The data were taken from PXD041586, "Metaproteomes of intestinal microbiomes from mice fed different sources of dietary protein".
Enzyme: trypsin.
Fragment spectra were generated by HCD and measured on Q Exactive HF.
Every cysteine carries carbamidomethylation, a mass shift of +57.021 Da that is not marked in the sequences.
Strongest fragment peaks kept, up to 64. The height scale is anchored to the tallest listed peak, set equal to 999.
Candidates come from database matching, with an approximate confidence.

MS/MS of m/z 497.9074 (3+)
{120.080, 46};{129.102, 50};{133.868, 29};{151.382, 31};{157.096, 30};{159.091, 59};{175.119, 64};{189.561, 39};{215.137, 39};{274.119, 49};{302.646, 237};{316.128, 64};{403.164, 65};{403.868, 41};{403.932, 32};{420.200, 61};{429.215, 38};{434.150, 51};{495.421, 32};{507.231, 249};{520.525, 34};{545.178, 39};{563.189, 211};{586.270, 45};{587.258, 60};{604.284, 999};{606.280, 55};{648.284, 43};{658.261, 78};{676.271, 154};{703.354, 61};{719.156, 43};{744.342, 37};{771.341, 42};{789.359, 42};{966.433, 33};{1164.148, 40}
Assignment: CSWEILVPSMNR (prob. 0.99)
Modifications: only the fixed ones | Elemental formula: C64H102N18O19S2 | Error: -0.4 ppm | Bonds covered: 8 of 11 | Neutral mass: 1490.700 Da
Explained peaks: y5 (604.28); y4 (507.23); y5++ (302.65); b4 (563.19); b5 (676.27); b5-H2O (658.26); int. WE (316.13); y1 (175.12); y3 (420.20); y6 (703.35); y5-NH3 (587.26); immonium W (159.09); b3 (434.15); int. SW (274.12); y5-H2O (586.27); b6 (789.36); b6-H2O (771.34); b4-H2O (545.18); int. WEI (429.22)